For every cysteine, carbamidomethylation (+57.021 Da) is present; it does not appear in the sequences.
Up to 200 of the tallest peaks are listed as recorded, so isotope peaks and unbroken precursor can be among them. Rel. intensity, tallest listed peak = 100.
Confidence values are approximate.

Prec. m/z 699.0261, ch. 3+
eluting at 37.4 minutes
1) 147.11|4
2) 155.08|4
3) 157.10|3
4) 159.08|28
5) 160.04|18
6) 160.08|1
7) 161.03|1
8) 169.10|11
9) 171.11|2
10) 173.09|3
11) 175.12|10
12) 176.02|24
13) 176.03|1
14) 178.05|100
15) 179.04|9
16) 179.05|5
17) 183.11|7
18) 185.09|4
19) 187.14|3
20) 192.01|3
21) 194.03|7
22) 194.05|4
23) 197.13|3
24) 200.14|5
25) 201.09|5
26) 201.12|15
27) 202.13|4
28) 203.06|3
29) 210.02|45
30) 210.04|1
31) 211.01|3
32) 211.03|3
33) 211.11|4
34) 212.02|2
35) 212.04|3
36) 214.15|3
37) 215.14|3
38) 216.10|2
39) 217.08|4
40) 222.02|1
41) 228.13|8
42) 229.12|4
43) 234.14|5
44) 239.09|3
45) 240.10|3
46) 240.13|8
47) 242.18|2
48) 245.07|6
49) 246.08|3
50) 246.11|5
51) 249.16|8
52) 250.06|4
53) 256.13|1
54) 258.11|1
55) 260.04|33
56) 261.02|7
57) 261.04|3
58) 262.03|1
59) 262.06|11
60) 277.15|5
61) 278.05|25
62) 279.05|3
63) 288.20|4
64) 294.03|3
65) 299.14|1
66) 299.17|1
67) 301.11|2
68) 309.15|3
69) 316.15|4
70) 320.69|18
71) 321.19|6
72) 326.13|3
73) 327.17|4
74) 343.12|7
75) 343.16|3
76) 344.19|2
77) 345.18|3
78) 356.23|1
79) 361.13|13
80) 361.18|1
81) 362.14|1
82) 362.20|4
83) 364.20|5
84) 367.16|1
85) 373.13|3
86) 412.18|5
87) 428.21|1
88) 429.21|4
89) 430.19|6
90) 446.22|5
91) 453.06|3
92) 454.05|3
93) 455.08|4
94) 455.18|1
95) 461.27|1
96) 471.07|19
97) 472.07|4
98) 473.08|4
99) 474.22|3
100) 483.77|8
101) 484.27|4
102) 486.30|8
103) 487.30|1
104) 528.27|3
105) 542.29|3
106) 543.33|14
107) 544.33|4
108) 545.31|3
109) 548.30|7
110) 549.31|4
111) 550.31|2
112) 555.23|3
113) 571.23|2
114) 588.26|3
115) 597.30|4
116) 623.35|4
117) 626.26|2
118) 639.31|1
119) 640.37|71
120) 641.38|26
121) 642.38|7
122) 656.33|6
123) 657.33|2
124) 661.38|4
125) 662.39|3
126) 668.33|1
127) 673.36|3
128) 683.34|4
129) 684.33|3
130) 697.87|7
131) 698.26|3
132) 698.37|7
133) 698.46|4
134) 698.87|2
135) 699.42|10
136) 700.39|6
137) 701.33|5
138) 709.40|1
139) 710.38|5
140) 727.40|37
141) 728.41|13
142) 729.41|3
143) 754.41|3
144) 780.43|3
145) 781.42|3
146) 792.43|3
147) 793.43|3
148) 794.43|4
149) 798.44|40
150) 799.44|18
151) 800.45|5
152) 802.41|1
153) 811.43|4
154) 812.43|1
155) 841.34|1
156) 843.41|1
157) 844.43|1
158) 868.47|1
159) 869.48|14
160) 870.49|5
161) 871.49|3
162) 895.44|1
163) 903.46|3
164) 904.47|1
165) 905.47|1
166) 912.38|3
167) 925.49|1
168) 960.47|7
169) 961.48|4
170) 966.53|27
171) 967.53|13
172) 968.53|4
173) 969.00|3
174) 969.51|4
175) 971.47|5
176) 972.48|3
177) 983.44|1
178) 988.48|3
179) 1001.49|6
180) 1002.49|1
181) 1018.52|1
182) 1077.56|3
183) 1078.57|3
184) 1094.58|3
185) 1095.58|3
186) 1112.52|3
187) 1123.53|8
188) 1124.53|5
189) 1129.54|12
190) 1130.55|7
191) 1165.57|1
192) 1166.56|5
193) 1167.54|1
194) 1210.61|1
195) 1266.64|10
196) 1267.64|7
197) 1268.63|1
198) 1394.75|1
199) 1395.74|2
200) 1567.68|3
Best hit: SASDINLKGDQPAASPGPTLR
Posterior probability: 99%
PTMs: none | Mass error: -6.7 ppm | Intensity explained: 49% | Backbone bonds with an ion: 15 of 20 | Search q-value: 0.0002 | Precursor neutral mass: 2094.056 Da
Fragment assignments: internal-PG at 155.08, internal-SP-CO at 157.10, b2+ at 159.08, b2+ 13C at 160.08, internal-PA at 169.10, y1+ at 175.12, internal-SP at 185.09, internal-TL-CO at 187.14, internal-TL-H2O at 197.13, internal-IN-CO at 200.14, internal-DI-CO at 201.12, internal-DI-CO 13C at 202.13, internal-SD at 203.06, internal-TL at 215.14, internal-IN at 228.13, internal-DI at 229.12, internal-PAA at 240.13, internal-LK at 242.18, b3+ at 246.11, internal-ASP at 256.13, y2+ at 288.20, internal-GDQ at 301.11, internal-SDI at 316.15, y6++ at 320.69, y6++ 13C at 321.19, internal-PAAS at 327.17, b4-H2O+ at 343.12, internal-DIN at 343.16, internal-NLK at 356.23, b4+ at 361.13, b4+ 13C at 362.14, y7++ at 364.20, internal-DQPA at 412.18, internal-KGDQ at 429.21, internal-SDIN at 430.19, a5+ at 446.22, b5+ at 474.22, y10++ at 483.77, y10++ 13C at 484.27, y4+ at 486.30, y4+ 13C at 487.30, b6-NH3+ at 571.23, b6+ at 588.26, y6-NH3+ at 623.35, y6+ at 640.37, y6+ 13C at 641.38, y6+ 13C2 at 642.38, b7-H2O+ at 683.34, y7-H2O+ at 709.40, y7-NH3+ at 710.38, y7+ at 727.40, y7+ 13C at 728.41, y7+ 13C2 at 729.41, y15++ at 754.41, y8-H2O+ at 780.43, y8-NH3+ at 781.42, y8+ at 798.44, y8+ 13C at 799.44, y8+ 13C2 at 800.45, y16++ at 811.43, y9+ at 869.48, y9+ 13C at 870.49, y9+ 13C2 at 871.49, b19-H2O++ at 895.44, y18++ at 925.49, y10+ at 966.53, y10+ 13C at 967.53, y10+ 13C2 at 968.53, y19++ at 969.00, b10+ at 1001.49, b10+ 13C at 1002.49, y11-NH3+ at 1077.56, y11-NH3+ 13C at 1078.57, y11+ at 1094.58, y11+ 13C at 1095.58, b11-NH3+ at 1112.52, b11+ at 1129.54, b11+ 13C at 1130.55, y13+ at 1266.64, y13+ 13C at 1267.64, y13+ 13C2 at 1268.63

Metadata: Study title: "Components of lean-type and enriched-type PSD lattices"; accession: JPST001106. Conditions of this sample: organism: Rattus norvegicus. The digestion used trypsin. The instrument in this experiment was Q Exactive; ions were fragmented by HCD.